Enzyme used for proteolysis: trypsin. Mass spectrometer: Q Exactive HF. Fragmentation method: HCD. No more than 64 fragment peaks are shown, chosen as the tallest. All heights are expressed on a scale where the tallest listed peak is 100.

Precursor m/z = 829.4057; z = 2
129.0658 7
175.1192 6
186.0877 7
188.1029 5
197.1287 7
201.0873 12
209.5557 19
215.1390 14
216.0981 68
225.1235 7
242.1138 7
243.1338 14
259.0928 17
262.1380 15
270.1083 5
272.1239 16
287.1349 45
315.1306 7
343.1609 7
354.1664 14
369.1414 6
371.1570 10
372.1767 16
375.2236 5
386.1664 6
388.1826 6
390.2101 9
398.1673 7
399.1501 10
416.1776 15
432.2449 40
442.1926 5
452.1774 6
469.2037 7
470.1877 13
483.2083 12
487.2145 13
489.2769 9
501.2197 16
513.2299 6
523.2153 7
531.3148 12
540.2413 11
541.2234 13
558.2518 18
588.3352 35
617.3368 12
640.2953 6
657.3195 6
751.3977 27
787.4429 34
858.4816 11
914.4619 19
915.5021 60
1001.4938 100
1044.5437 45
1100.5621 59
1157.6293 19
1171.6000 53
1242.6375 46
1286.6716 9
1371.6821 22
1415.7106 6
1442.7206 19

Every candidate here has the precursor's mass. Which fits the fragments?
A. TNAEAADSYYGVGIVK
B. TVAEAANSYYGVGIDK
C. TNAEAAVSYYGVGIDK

C, TNAEAAVSYYGVGIDK. Ion matches (b and y): 10 for A, 9 for B and 19 for C.

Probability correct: 0.99
Assigned peaks: NA internal 186.09, a2 188.10, AE internal 201.09, b2 216.10, y2 262.14, b3-NH3 270.11, AEA internal 272.12, b3 287.13, NAE internal 315.13, AEAA internal 343.16, y3 375.22, NAEA internal 386.17, a4 388.18, b4-H2O 398.17, b4-NH3 399.15, b4 416.18, y4 432.24, b5-H2O 469.20, b5-NH3 470.19, b5 487.21, y5 531.31, b6-H2O 540.24, b6-NH3 541.22, b6 558.25, y6 588.34, b7-NH3 640.30, b7 657.32, y7 751.40, y8 914.46, y9 1001.49, y10 1100.56, y11 1171.60, y12 1242.64, y13 1371.68, y14 1442.72
Another precursor seems to contribute: EIEELEGAGLQVQSR (2+), giving y1 175.12, b2 243.13, b3 372.18, y3 390.21, y4 489.28, b4 501.22, y5 617.34, y7 787.44, y8 858.48, y9 915.50, y10 1044.54, y11 1157.63, y12 1286.67, y13 1415.71